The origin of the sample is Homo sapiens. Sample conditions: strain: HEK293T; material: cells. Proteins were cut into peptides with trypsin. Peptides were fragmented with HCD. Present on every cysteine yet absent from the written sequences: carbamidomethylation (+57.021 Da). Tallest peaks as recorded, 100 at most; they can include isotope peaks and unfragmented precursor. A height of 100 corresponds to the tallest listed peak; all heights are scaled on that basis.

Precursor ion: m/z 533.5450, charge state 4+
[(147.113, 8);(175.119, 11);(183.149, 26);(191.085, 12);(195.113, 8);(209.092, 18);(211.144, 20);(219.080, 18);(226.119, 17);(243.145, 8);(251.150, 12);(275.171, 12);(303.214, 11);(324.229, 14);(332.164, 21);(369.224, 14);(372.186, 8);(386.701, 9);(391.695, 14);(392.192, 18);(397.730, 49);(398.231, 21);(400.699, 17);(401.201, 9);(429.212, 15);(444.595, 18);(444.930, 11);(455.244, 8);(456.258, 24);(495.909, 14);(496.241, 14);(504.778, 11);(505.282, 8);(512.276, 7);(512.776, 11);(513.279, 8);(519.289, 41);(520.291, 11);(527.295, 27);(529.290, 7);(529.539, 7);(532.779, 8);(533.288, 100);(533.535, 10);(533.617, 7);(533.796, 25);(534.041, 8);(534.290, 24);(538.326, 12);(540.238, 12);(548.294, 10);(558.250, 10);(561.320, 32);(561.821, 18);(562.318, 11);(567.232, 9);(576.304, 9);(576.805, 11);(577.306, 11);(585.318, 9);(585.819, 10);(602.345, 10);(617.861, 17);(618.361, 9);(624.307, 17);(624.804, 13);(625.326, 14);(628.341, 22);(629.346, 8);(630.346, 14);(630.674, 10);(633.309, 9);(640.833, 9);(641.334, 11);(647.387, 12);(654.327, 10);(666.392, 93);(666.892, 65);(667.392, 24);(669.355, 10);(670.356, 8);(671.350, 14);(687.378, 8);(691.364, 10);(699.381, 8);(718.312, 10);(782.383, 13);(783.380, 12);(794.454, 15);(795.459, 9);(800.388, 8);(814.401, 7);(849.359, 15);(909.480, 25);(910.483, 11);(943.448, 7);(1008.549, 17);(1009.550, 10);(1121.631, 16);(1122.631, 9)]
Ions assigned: {"147.113": "y1", "183.149": "internal-PI-28", "211.144": "internal-PI", "226.119": "b2-17", "243.145": "b2", "303.214": "y2", "324.229": "internal-PIL", "372.186": "b3", "391.695": "b7-18(2+)", "397.730": "y6(2+)", "398.231": "y6(2+) isotope", "400.699": "b7(2+)", "401.201": "b7(2+) isotope", "429.212": "b4", "444.595": "y11(3+)", "444.930": "y11(3+) isotope", "455.244": "y7(2+)", "504.778": "y8(2+)", "505.282": "y8(2+) isotope", "519.289": "y4", "520.291": "y4 isotope", "529.290": "precursor-17(4+)", "529.539": "precursor-17(4+) isotope", "538.326": "internal-PILVD", "561.320": "y9(2+)", "561.821": "y9(2+) isotope", "562.318": "y9(2+) 2nd isotope", "617.861": "y10(2+)", "618.361": "y10(2+) isotope", "630.346": "y16(3+)", "647.387": "y5", "654.327": "b6-17", "666.392": "y11(2+)", "666.892": "y11(2+) isotope", "667.392": "y11(2+) 2nd isotope", "669.355": "b12(2+)", "671.350": "b6", "782.383": "b7-18", "783.380": "b7-18 isotope", "794.454": "y6", "795.459": "y6 isotope", "800.388": "b7", "909.480": "y7", "910.483": "y7 isotope", "1008.549": "y8", "1009.550": "y8 isotope", "1121.631": "y9", "1122.631": "y9 isotope"}
Top hit: NKEGNKEPILVDFKTDRK
Certainty: confident, 99%
Modified residues: none
Elemental formula: C93H155N27O30
Explained intensity: 54%
Backbone bonds with an ion: 14 of 17
Source protein: Protein SON (SON, P18583)
Protein positions: 2327-2344
Precursor neutral mass: 2130.151 Da
Order not fixed by the main ion series: N1-K2, N5-K6, T15-D16
Looks chimeric with: M[Oxidation]ALPPQEDATASPPR (3+), giving y1 175.119, b2 219.080, b3 332.164, y3 369.224, y4 456.258, y5 527.295, y6 628.341, y7 699.381, y8 814.401, y9 943.448